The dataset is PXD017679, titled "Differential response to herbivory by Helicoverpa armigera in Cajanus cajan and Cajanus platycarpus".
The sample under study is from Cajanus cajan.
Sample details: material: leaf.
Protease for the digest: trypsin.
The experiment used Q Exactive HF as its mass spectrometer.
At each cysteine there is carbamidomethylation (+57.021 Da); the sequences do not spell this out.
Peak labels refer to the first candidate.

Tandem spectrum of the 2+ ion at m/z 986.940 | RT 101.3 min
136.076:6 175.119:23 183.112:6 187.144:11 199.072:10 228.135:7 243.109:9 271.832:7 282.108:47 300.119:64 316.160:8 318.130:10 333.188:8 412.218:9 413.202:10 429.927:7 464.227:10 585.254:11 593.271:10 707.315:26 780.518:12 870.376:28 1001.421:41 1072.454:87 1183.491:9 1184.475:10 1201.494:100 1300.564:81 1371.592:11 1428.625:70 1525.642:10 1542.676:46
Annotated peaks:
175.12  y1
333.19  y3
464.23  y4
593.27  y5
707.32  y6
870.38  y7
1001.42  y8
1072.45  y9
1201.49  y10
1300.56  y11
1371.59  y12
1428.63  y13
1542.68  y14
318.13  b3
316.16  y3-NH3
1183.49  y10-H2O
1184.48  y10-NH3
1525.64  y14-NH3
199.07  b2-H2O
300.12  b3-H2O
413.20  b4-H2O
585.25  b6-NH3
228.14  LN internal
243.11  NGA internal
136.08  imm. Y
Peptide matches: {"DTTLNGAVEAMYNEMASR": "near certain"}
Elemental formula: C80H129N23O31S2; Calculated mass: 1971.8666 Da; Share of listed intensity explained: 88%; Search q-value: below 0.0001; Protein match: 60S ribosomal protein L18a (KK1_017441, A0A151T783); Observed mass: 1971.865 Da; Order taken from the database: D1-T3, A16-S17